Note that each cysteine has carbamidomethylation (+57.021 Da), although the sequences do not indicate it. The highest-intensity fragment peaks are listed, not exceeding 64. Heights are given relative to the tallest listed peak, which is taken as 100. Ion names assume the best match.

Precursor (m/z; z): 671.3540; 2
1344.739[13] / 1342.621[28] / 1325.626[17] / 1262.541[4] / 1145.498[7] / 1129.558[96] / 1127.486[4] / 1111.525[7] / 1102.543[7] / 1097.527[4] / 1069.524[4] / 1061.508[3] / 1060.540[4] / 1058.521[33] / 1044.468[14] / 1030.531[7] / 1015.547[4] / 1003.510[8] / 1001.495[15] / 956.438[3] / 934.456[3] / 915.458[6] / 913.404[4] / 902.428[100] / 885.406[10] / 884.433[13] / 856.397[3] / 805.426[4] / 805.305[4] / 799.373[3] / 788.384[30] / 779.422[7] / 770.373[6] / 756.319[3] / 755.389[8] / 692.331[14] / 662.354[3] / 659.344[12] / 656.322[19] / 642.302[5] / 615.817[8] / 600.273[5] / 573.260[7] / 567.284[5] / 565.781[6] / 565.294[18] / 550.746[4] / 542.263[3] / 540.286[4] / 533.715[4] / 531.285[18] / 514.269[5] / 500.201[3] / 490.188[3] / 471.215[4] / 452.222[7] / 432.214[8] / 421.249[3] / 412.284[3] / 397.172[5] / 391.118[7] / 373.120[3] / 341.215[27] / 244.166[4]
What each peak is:
341.22 → b4
432.21 → y3
471.22 → internal VNEQ
514.27 → y4-NH3
531.29 → y4
659.34 → y5
662.35 → precursor-H2O^2
770.37 → y6-H2O
788.38 → y6
884.43 → y7-H2O
885.41 → y7-NH3
902.43 → y7
1001.50 → y8
1058.52 → y9
1111.53 → y10-H2O
1129.56 → y10
Call: LVAGVNEQVQER
Confidence: almost certain
Competing matches: none found
Modified residues: none; Molecular formula: C56H96N18O20; Error: -8.5 ppm; Explained intensity: 55%; Organism: Mus musculus; Stretches of unproven order: L1-V2, Q10-R12

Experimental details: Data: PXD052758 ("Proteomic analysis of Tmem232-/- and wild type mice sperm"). The analysed material came from Mus musculus. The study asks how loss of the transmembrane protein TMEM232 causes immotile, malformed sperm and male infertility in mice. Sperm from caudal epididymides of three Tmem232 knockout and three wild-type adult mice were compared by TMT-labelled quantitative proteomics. The sample: material: sperm from caudal epididymis; time: 8 weeks old; multiplexed genotypes: Tmem232 knockout and wild type. The digesting enzyme was trypsin. Acquired on timsTOF Pro. Fragment peaks have been charge-reduced to 1+ wherever their charge could be determined.